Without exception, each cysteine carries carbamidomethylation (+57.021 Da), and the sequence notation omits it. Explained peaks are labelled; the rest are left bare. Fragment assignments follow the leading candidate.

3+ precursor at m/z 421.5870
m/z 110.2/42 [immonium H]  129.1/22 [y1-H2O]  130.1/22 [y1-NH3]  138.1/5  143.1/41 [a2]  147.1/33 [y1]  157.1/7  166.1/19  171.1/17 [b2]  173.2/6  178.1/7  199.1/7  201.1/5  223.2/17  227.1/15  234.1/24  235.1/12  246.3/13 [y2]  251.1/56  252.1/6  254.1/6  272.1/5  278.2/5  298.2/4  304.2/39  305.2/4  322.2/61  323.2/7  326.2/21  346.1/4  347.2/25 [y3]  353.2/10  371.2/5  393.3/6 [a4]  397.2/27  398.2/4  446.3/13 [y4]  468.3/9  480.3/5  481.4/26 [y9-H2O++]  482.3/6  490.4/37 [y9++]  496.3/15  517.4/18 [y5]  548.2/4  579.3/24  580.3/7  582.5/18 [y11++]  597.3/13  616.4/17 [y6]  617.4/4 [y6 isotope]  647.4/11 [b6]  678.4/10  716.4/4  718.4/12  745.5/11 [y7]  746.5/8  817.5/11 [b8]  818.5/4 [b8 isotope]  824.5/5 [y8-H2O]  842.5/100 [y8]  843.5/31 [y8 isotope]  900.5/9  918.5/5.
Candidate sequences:
  VALHPEVAVTVK (prob. 0.99)
Calculated monoisotopic mass: 1261.7394 Da
Precursor mass error: -0.2 ppm
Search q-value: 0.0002
Measured neutral mass: 1261.739 Da

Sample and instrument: Organisms in this study: Rhizobium sp. Leaf68 and Sphingomonas sp. Leaf257. Two leaf commensal bacteria, Sphingomonas Leaf257 and Rhizobium Leaf68, were recovered from Arabidopsis phyllosphere after mono- or co-colonization and their proteomes compared. Growth on agar served as a reference to in planta conditions. The aim was to test whether co-occurrence shifts proteome allocation. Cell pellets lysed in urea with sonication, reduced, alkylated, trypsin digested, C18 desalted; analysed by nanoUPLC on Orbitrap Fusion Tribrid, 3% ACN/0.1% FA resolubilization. Protein digestion was performed with trypsin. Fragmentation: HCD; instrument: Orbitrap Fusion. The fragment scans are low resolution (about ±0.5 m/z).